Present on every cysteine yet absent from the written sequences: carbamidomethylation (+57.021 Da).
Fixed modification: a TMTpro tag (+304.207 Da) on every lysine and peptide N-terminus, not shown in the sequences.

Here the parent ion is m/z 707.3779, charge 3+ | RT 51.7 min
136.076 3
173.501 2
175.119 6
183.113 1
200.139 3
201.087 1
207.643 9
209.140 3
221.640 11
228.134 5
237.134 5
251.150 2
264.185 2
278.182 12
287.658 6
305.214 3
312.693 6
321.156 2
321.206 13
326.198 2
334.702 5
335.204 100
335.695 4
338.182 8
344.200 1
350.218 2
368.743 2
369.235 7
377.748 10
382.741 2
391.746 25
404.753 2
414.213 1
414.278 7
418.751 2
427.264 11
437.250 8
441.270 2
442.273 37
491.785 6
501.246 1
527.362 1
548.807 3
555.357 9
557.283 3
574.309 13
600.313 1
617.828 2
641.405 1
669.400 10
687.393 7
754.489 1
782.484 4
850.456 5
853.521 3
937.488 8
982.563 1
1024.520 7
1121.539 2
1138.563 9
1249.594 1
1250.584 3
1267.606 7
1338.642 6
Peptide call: HLNLAENSSYIHVYR (firm, 99%)
Modified residues: only the fixed ones | Formula: C89[13C]7H147N25[15N]2O27 | Calculated mass: 2119.1135 Da | Precursor error: -0.8 ppm | Matched intensity: 85% | Backbone bonds with an ion: 14 of 14 | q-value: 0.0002 | Protein's organism: Rattus norvegicus
Labelled peaks:
136.076 3 imm Y
173.501 2 none
175.119 6 y1
183.113 1 none
200.139 3 int(LN-CO)
201.087 1 int(AE)
207.643 9 none
209.140 3 int(HV-CO)
221.640 11 b1^2
228.134 5 int(LN)
237.134 5 int(HV)
251.150 2 int(IH)
264.185 2 none
278.182 12 b2^2
287.658 6 y4^2
305.214 3 tag ion
312.693 6 none
321.156 2 y2-NH3
321.206 13 none
326.198 2 b3-H2O^2
334.702 5 none
335.204 100 b3^2
335.695 4 none
338.182 8 y2
344.200 1 y5^2
350.218 2 int(IHV)
368.743 2 none
369.235 7 none
377.748 10 none
382.741 2 b4-H2O^2
391.746 25 b4^2
404.753 2 none
414.213 1 int(YIH)
414.278 7 a1
418.751 2 b5-NH3^2
427.264 11 b5^2
437.250 8 y3
441.270 2 none
442.273 37 b1
491.785 6 b6^2
501.246 1 int(SYIH)
527.362 1 a2
548.807 3 b7^2
555.357 9 b2
557.283 3 y4-NH3
574.309 13 y4
600.313 1 none
617.828 2 none
641.405 1 a3
669.400 10 b3
687.393 7 y5
754.489 1 a4
782.484 4 b4
850.456 5 y6
853.521 3 b5
937.488 8 y7
982.563 1 b6
1024.520 7 y8
1121.539 2 y9-NH3
1138.563 9 y9
1249.594 1 y10-H2O
1250.584 3 y10-NH3
1267.606 7 y10
1338.642 6 y11

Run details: The biological source of the sample is Rattus norvegicus. Sample details: material: whole brain. For digestion, trypsin was used. Instrument used: Orbitrap Fusion. Fragmentation used: HCD.